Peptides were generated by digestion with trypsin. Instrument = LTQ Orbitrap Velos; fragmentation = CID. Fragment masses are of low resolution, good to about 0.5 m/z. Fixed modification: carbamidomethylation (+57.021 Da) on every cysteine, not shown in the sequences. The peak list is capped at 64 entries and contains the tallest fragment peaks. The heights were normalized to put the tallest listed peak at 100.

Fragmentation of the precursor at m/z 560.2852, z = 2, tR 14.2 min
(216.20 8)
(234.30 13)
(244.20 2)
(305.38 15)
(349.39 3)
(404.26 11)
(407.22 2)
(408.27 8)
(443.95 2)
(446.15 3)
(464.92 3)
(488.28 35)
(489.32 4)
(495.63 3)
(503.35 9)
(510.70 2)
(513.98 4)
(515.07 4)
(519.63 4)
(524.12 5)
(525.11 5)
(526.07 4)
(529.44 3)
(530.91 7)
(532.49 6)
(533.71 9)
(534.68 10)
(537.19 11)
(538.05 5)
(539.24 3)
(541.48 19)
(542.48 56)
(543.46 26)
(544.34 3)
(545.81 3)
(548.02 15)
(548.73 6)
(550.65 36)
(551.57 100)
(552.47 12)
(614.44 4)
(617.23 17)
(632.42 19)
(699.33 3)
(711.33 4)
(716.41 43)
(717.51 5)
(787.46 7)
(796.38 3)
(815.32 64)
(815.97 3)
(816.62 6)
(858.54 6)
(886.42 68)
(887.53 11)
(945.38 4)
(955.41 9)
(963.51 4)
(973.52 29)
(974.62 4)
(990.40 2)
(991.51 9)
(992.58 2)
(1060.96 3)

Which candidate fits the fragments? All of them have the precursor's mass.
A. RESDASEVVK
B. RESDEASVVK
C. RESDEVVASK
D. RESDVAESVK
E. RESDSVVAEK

The answer is RESDEVVASK, option C.

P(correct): 99%
Fragment ions: 216.20 is y2-H2O, 234.30 is y2, 305.38 is y3, 404.26 is y4, 408.27 is b7++, 488.28 is b4, 489.32 is b4 isotope, 503.35 is y5, 551.57 is p-H2O++, 614.44 is y6-H2O, 617.23 is b5, 632.42 is y6, 699.33 is b6-NH3, 716.41 is b6, 717.51 is b6 isotope, 787.46 is a7, 815.32 is b7, 886.42 is b8, 887.53 is b8 isotope, 955.41 is b9-H2O, 963.51 is y9, 973.52 is b9, 974.62 is b9 isotope